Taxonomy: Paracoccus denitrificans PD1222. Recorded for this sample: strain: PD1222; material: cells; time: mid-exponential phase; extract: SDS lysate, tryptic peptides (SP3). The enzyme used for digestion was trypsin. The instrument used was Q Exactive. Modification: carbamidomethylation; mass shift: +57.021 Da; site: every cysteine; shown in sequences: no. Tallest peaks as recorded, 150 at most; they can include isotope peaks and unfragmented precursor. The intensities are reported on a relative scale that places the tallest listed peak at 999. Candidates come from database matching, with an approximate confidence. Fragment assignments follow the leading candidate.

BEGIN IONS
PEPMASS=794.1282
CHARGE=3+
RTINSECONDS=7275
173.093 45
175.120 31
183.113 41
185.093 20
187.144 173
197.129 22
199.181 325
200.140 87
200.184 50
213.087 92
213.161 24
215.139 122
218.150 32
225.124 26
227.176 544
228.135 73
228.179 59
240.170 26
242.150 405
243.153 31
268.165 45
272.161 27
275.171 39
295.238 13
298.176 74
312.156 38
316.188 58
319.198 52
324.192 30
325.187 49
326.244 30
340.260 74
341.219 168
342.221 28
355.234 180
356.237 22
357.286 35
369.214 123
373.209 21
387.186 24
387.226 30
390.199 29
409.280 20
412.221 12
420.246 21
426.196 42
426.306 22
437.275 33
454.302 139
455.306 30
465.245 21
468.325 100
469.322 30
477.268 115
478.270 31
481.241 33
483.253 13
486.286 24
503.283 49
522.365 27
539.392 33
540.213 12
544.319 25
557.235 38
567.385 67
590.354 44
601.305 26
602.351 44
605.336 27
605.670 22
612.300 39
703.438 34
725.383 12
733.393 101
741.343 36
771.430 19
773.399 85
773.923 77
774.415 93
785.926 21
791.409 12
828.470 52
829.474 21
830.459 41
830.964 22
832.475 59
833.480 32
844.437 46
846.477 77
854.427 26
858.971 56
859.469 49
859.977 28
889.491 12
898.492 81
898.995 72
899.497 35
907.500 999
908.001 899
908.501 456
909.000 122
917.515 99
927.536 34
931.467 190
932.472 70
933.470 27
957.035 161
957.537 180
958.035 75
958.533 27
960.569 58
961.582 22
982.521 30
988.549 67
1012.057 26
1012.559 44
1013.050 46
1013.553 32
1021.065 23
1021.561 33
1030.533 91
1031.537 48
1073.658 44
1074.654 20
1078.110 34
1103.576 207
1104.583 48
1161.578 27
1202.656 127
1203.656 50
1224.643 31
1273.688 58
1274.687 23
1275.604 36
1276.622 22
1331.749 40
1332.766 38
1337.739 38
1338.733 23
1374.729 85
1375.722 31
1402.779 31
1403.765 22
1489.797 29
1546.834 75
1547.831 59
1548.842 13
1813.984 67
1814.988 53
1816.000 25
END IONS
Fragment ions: 218.150 y2 +AK, 319.198 y3 +T, 420.246 y4 +T, 477.268 y5 +G, 590.354 y6 +I, 703.438 y7 +L, 832.475 y8 +E, 960.569 y9 +K, 1073.658 y10 +L, 1331.749 y12 +EE, 1402.779 y13 +A, 1489.797 y14 +S, 1546.834 y15 +G, 773.923 y15 2+, 830.459 y16 2+ +I, 858.971 y17 2+ +G, 1813.984 y18 +P, 907.500 y18 2+, 957.035 y19 2+ +V, 1021.065 y20 2+ +Q, 227.176 b2 +IL, 340.260 b3 +I, 468.325 b4 +Q, 567.385 b5 +V, 200.140 y2-H2O, 898.492 y18-H2O 2+, 1012.057 y20-H2O 2+, 1012.559 y20-NH3 2+, 1403.765 b14-NH3, 199.181 a2, 539.392 a5, 173.093 int TA, 197.129 int VP, 228.135 int QV, 242.150 int IQ, 268.165 int PGI, 272.161 int IGT, 325.187 int QVP, 341.219 int IQV, 355.234 int LIQ, 373.209 int IGTT, 412.221 int PGIGS, 454.302 int LIQV, 200.184 a2 13C, 228.179 b2 13C, 243.153 int IQ 13C, 342.221 int IQV 13C, 356.237 int LIQ 13C, 455.306 int LIQV 13C, 478.270 y5 13C, 830.964 y16 2+ 13C, 833.480 y8 13C, 859.469 y17 2+ 13C, 859.977 y17 2+ 13C2, 898.995 y18-H2O 2+ 13C, 899.497 y18-H2O 2+ 13C2, 908.001 y18 2+ 13C, 908.501 y18 2+ 13C2, 909.000 y18 2+ 13C3, 957.537 y19 2+ 13C, 958.035 y19 2+ 13C2, 958.533 y19 2+ 13C3, 1021.561 y20 2+ 13C, 1074.654 y10 13C, 1547.831 y15 13C, 1548.842 y15 13C2, 1814.988 y18 13C, 1816.000 y18 13C2
ID: ILIQVPGIGSAEELKELIGTTAK (confidence 0.99)
Share of listed intensity explained: 65%; Bond coverage: 19 of 22; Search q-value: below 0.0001; Protein: Protein translocase subunit SecD (secD, A1B1X3); Organism: Paracoccus denitrificans